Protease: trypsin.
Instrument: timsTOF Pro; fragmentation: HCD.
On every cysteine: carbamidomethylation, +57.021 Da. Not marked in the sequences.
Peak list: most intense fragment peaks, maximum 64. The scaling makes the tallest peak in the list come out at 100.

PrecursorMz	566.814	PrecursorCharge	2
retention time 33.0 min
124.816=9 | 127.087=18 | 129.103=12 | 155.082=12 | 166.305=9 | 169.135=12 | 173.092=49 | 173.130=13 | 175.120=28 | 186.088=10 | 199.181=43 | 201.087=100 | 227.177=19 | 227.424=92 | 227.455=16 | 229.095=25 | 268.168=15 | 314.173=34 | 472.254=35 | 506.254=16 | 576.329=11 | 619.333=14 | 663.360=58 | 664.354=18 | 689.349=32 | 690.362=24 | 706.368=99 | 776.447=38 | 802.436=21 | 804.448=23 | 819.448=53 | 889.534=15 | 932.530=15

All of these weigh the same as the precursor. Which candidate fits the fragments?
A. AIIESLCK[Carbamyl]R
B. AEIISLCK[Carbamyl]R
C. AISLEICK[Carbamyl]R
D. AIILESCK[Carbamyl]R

B. Matches among the b and y ions: 4 for A, 8 for B, 3 for C and 2 for D.

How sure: 90%
Interpreted peaks: 201.087 b2 | 706.368 y5 | 819.448 y6 | 173.092 a2 | 199.181 int(II-CO) | 314.173 b3 | 689.349 y5-NH3 | 175.120 y1 | 802.436 y6-NH3 | 227.177 int(II) | 506.254 y3 | 932.530 y7 | 619.333 y4